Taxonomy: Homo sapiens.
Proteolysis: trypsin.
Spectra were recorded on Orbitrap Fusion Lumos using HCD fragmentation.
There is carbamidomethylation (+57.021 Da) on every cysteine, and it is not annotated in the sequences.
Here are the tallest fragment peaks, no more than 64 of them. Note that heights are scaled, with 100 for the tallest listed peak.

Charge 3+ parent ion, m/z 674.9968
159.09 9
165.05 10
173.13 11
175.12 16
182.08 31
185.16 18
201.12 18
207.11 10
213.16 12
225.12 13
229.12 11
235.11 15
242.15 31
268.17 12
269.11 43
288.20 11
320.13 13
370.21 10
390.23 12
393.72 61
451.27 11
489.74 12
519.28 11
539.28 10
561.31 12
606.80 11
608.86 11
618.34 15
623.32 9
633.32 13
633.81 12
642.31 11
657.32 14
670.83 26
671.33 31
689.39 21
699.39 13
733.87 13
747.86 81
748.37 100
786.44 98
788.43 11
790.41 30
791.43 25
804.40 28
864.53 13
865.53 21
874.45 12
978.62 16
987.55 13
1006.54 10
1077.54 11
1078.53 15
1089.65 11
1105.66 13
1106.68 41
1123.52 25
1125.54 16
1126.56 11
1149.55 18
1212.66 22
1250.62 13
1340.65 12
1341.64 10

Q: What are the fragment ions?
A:
ion	m/z
y_1	182.08
y_2	269.11
b_2	201.12
b_4	451.27
b_6	623.32
b_9^2+	489.74
b_10	1125.54
b_11^2+	606.80
b_12^2+	642.31
b_13	1340.65
b_13^2+	670.83
b_15^2+	747.86
b_16^2+	804.40
a_2	173.13
PGL internal	268.17
GDF internal	320.13
b_13^2+ isotope	671.33
b_15^2+ isotope	748.37

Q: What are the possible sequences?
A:
  SLLHGDFHAFSAGPGLFSY - 0.99